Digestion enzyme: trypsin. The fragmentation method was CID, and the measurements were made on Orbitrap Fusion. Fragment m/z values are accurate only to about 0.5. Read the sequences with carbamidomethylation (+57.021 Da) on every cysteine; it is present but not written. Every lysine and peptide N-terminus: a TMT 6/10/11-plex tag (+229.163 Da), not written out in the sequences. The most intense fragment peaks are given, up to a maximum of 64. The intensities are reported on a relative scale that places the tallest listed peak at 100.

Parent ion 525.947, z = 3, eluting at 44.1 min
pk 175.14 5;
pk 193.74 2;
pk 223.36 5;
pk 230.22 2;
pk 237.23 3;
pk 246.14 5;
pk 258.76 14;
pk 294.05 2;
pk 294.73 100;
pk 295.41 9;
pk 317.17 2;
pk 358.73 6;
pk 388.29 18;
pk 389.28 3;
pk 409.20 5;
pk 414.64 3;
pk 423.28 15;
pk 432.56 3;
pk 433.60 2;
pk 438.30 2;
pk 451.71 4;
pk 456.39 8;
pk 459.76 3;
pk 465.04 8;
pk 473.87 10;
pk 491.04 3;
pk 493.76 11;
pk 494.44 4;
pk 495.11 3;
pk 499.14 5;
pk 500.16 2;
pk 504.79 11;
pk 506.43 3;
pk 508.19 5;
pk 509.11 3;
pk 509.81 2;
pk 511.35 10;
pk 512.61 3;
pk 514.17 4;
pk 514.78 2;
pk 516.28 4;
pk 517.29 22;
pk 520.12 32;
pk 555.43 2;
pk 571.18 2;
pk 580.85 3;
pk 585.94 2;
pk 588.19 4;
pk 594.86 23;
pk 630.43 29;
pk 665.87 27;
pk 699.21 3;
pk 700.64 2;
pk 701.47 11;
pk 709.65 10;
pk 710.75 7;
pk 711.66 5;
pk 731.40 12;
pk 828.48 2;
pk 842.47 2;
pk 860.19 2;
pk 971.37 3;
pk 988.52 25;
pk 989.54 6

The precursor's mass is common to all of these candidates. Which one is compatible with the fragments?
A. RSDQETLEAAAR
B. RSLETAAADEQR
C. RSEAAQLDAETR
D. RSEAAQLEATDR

A, RSDQETLEAAAR. Matched b and y fragment ions: 21 for A, 8 for B, 6 for C and 5 for D.

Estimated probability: 99%
Fragment annotation: 175.14 y1, 246.14 y2, 317.17 y3, 388.29 y4, 517.29 y5, 731.40 y7, 988.52 y9, 193.74 b1++, 237.23 b2++, 294.73 b3++, 358.73 b4++, 423.28 b5++, 473.87 b6++, 594.86 b8++, 665.87 b10++, 701.47 b11++, 456.39 b2-NH3, 828.48 b5-NH3, 630.43 y6 or b9++, 520.12 p-H2O+++, 389.28 y4 M+1, 989.54 y9 M+1